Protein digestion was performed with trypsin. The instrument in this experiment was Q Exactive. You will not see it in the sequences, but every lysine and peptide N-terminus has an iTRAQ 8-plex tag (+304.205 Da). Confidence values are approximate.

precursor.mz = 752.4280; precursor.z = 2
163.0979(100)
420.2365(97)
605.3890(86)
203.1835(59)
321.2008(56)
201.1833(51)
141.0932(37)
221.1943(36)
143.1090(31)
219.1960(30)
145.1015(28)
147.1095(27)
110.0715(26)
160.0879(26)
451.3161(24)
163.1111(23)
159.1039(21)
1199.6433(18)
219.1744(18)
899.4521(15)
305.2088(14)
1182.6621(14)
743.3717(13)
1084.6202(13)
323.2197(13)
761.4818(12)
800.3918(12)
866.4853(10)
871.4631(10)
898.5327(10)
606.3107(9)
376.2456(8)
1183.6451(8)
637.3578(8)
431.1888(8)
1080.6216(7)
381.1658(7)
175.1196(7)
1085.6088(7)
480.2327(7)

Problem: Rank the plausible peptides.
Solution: N[Deamidated]WHGVPGK [high]

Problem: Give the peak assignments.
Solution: [(420.2365, "b1+"), (605.3890, "y3+"), (110.0715, "imm. H"), (451.3161, "y1+"), (899.4521, "b5+"), (305.2088, "cleaved tag"), (743.3717, "b3+"), (1084.6202, "y7+"), (761.4818, "y5+"), (800.3918, "b4+"), (871.4631, "a5+"), (898.5327, "y6+"), (606.3107, "b2+"), (381.1658, "internal WHG"), (480.2327, "internal WHGV")]